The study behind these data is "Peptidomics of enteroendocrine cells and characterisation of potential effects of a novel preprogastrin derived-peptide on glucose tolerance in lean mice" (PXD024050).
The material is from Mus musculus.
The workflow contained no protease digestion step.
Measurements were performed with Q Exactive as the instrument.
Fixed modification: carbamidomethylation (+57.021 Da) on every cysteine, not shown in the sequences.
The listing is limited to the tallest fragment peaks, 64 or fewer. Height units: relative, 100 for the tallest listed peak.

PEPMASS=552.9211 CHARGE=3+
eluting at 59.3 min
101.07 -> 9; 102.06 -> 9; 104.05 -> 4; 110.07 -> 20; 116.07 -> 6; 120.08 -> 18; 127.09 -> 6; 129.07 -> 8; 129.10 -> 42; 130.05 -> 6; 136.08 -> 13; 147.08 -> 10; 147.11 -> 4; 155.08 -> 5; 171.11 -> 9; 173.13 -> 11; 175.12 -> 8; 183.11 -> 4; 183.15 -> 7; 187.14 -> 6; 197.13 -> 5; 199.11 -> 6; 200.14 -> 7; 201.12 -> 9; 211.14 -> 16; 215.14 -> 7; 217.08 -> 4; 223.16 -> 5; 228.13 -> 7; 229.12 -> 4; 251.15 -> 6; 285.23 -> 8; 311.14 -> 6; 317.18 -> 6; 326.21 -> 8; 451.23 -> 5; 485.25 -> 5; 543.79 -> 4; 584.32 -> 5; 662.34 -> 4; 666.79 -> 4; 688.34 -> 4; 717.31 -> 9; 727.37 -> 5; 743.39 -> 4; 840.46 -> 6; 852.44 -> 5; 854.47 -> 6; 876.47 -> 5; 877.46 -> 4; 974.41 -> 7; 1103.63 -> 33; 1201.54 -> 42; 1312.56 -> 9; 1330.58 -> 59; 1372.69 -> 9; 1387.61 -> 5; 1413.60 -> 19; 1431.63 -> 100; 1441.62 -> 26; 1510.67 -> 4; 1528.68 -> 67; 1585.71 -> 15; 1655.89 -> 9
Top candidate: AGPTEVQWHCRCR
How sure: very strong, 99%
Runners-up: -
Modifications: only the fixed ones
Error: +0.3 ppm
Intensity explained: 52%
Bonds covered: 7 of 12
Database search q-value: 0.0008
Precursor neutral mass: 1655.741 Da
Assigned peaks: 101.07 a2 | 102.06 imm(E) | 110.07 imm(H) | 127.09 internal-GP-CO | 129.07 b2 | 155.08 internal-GP | 171.11 internal-PT-CO | 175.12 y1 | 199.11 internal-PT | 200.14 internal-VQ-CO | 201.12 internal-EV-CO | 228.13 internal-VQ | 229.12 internal-EV | 974.41 y6 | 1201.54 y8 | 1312.56 y9-H2O | 1330.58 y9 | 1431.63 y10 | 1510.67 y11-H2O | 1528.68 y11 | 1585.71 y12